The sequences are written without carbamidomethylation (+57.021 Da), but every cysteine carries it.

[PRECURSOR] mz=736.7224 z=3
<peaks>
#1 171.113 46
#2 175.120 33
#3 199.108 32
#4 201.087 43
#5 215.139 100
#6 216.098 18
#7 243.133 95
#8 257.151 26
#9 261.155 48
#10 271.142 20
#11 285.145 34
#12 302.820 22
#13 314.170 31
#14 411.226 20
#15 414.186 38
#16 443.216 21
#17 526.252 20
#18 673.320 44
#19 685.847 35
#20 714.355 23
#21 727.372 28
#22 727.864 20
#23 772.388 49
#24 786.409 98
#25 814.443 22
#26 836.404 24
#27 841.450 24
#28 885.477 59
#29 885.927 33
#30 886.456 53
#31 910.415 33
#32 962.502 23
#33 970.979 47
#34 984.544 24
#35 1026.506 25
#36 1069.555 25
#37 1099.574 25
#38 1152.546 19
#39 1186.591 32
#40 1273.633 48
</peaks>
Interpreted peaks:
- y9+, 1069.555
- y15++, 841.450
- y17++, 962.502
- b2+, 285.145
- b3+, 414.186
- a2+, 257.151
Match: (ac)-IEELNTQVAVHSEQIQISK
Posterior probability: 0.35
Other contenders: something unlisted, probability 0.65

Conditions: Source species: Mus musculus. The sample: strain: C57BL/6; material: jejunum enterocytes. Digested with trypsin. Fragmentation | HCD.